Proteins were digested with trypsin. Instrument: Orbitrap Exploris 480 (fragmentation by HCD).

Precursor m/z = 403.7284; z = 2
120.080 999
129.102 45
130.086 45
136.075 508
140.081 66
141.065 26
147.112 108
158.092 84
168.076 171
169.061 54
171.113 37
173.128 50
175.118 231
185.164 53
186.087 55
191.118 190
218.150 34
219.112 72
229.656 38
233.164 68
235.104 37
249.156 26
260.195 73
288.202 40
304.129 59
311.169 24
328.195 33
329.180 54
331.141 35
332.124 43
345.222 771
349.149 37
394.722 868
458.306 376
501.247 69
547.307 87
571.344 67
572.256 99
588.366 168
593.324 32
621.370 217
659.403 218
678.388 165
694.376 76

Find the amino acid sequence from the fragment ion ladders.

A precursor at m/z 403.7284 with charge 2+ means a neutral mass of 805.442 Da.

Take water plus a proton (19.018) as the start and read the y series from the C-terminus:
y1 175.118: +156.100 = R
y2 288.202: +113.084 = L/I
y3 345.222: +57.020 = G
y4 458.306: +113.084 = L/I
y5 621.370: +163.064 = Y
y6 678.388: +57.018 = G
MH+ - last y ion: 128.06 = Q

b series (read from the N-terminus; start 1.007, a proton):
b2 186.087: +185.080 = possibly A + N, or G + Q (order not shown)
b3 349.149: +163.062 = Y

The peptide in the match is QGYLGLR, at 805.445 Da by calculation. The masses do not tell L from I, so that choice is not read from the ladders.

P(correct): 99%
Interpreted peaks: 136.075 [immonium Y] | 158.092 [a2] | 168.076 [b2-H2O] | 169.061 [b2-NH3] | 171.113 [internal-LG] | 175.118 [y1] | 186.087 [b2] | 229.656 [y4++] | 288.202 [y2] | 328.195 [y3-NH3] | 331.141 [b3-H2O] | 332.124 [b3-NH3] | 345.222 [y3] | 349.149 [b3] | 394.722 [p-H2O++] | 458.306 [y4] | 501.247 [b5-H2O] | 621.370 [y5] | 678.388 [y6]